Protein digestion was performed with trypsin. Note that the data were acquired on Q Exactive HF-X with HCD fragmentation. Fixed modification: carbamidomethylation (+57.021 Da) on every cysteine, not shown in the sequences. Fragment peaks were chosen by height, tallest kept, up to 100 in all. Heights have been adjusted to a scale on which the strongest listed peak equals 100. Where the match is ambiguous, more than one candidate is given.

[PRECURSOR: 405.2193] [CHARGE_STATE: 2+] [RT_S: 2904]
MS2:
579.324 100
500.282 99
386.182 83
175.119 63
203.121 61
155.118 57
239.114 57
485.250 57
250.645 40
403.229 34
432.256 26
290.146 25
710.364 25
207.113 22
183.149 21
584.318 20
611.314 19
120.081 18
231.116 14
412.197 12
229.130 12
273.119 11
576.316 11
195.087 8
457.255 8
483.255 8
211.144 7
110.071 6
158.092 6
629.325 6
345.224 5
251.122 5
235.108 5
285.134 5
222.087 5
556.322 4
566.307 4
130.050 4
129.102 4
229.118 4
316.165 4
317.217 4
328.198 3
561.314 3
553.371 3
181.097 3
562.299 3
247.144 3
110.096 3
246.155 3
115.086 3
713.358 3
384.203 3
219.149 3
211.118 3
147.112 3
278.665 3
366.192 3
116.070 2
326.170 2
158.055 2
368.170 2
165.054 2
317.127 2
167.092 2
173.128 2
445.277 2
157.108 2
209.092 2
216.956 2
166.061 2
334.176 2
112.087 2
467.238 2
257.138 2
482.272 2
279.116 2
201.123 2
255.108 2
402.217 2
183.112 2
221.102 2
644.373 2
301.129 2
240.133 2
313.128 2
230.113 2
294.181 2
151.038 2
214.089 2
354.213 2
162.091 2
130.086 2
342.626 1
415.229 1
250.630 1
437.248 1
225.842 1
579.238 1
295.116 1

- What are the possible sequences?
  VMFSVAR (confidence 99%)

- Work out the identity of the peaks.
  m/z 112.09: imm R-NH3
m/z 120.08: imm F
m/z 157.11: y1-H2O
m/z 158.09: y1-NH3
m/z 175.12: y1
m/z 203.12: a2
m/z 229.13: y2-NH3
m/z 231.12: b2
m/z 246.16: y2
m/z 316.17: int FSV-H2O
m/z 328.20: y3-NH3
m/z 334.18: int FSV
m/z 345.22: y3
m/z 415.23: y4-NH3
m/z 432.26: y4
m/z 561.31: y5-H2O
m/z 562.30: y5-NH3
m/z 579.32: y5
m/z 710.36: y6

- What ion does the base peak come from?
  What appears at m/z 579.324 is y5, namely the last 5 residues (FSVAR), charge 1+.

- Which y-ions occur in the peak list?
  y1, y2, y3, y4, y5 and y6.

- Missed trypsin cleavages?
  Missed cleavages: none.

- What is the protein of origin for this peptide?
  60s ribosomal protein l3 (A0A0F7SSD0), residues 261 to 267.